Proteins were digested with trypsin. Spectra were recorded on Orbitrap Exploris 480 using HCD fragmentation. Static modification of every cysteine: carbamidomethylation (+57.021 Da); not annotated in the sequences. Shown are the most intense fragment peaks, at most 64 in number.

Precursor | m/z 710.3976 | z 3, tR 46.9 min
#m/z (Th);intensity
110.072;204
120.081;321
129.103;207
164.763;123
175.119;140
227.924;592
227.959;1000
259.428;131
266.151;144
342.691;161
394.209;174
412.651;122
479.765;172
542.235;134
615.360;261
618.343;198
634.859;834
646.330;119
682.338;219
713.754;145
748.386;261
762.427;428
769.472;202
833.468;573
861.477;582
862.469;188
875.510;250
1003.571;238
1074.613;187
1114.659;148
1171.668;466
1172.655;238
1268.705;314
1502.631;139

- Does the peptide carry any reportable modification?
  Yes: oxidation on M6.

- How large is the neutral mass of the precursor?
  The neutral mass is 2128.171 Da, from (m/z − 1.00728) × 3.

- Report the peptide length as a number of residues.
  Its length is 18 residues.

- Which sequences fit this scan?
  #1 AIRYPM(ox)IPPAQLFQLQAR (almost certain)

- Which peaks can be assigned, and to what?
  [(175.119, "y(1) +R"), (615.360, "y(5)"), (762.427, "y(6) +F"), (875.510, "y(7) +L"), (1003.571, "y(8) +Q"), (1074.613, "y(9) +A"), (1171.668, "y(10) +P"), (1268.705, "y(11) +P"), (634.859, "y(11)++"), (748.386, "b(6)"), (861.477, "b(7) +I"), (479.765, "b(8)++ +P"), (833.468, "a(7)"), (266.151, "internal PPA"), (394.209, "internal PPAQ"), (120.081, "immonium F")]

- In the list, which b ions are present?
  b6, b7 and b8.

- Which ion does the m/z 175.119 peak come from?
  m/z 175.119 represents y(1), namely the last residue (R), charge 1+.

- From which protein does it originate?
  BTB/POZ domain-containing protein 17 (Btbd17, Q9DB72, Mus musculus), residues 254 to 271; number of other genes with the same peptide: 2.

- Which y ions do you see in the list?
  y1, y5, y6, y7, y8, y9, y10 and y11.